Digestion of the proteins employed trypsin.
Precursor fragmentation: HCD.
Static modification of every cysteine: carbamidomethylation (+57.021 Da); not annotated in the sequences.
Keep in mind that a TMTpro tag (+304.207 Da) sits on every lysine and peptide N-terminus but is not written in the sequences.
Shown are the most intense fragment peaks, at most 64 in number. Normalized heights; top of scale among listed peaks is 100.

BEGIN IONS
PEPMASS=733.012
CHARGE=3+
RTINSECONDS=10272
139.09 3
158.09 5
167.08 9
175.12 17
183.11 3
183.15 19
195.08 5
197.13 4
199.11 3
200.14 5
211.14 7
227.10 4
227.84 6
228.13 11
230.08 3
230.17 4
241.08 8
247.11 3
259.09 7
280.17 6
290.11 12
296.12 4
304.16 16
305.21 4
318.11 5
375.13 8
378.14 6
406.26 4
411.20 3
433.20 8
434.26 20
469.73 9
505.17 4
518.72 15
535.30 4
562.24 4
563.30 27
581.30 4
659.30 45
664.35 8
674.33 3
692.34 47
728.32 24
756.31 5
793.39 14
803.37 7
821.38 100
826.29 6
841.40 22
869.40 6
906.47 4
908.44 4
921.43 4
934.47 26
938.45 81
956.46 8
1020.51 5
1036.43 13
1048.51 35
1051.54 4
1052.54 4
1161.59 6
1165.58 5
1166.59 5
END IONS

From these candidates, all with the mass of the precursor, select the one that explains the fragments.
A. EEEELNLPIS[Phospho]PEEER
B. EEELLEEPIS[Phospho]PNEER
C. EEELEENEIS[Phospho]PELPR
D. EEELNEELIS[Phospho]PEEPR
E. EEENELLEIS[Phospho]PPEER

Select A (EEEELNLPIS[Phospho]PEEER). Series b and y, matched ions: 15 for A, 6 for B, 5 for C, 5 for D and 10 for E.

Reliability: near certain, 99%
Fragment ions:
mz,ion
175.12,y1
304.16,y2
433.20,y3
562.24,y4
659.30,y5
826.29,y6
1036.43,y8
518.72,y8²⁺
434.26,b1
563.30,b2
692.34,b3
821.38,b4
934.47,b5
1048.51,b6
1161.59,b7
158.09,y1-NH3
728.32,y6-H3PO4
841.40,y7-H3PO4
938.45,y8-H3PO4
469.73,y8-H3PO4²⁺
1051.54,y9-H3PO4
1165.58,y10-H3PO4
674.33,b3-H2O
803.37,b4-H2O
406.26,a1
535.30,a2
664.35,a3
793.39,a4
906.47,a5
1020.51,a6
183.15,internal LP-CO
199.11,internal PE-CO
200.14,internal LN-CO
211.14,internal LP
227.10,internal PE
228.13,internal LN
241.08,internal EE-H2O
259.09,internal EE
378.14,internal PIS[Phospho]
305.21,whole tag
1052.54,y9-H3PO4 iso1
1166.59,y10-H3PO4 iso1